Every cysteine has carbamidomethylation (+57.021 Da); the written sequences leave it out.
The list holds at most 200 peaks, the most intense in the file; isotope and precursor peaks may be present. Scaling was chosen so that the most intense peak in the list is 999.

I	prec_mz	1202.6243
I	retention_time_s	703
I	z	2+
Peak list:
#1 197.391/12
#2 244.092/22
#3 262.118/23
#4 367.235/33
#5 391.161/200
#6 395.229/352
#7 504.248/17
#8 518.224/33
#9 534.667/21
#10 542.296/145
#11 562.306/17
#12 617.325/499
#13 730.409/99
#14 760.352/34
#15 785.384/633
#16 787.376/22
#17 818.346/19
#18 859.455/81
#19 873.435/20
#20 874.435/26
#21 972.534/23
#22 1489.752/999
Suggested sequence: LNAIFNEIPADYAIELPSTNAK, probability 60%; alternatively none of these, probability 40%
Observed mass: 2403.234 Da
Annotation: y6 617.325, y7 730.409, y8 859.455, y9 972.534, y14 1489.752, b4-NH3 395.229, b5-NH3 542.296, b7-NH3 785.384, internal-NE 244.092, internal-FN 262.118, internal-FNE 391.161, internal-IFNE 504.248, internal-PADYA 518.224

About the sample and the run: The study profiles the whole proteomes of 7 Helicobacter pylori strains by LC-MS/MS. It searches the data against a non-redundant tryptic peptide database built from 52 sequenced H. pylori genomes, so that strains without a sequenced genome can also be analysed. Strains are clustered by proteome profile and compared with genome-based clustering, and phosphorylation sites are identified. Sample conditions: organism: Helicobacter pylori. The protein sample was treated with trypsin for digestion.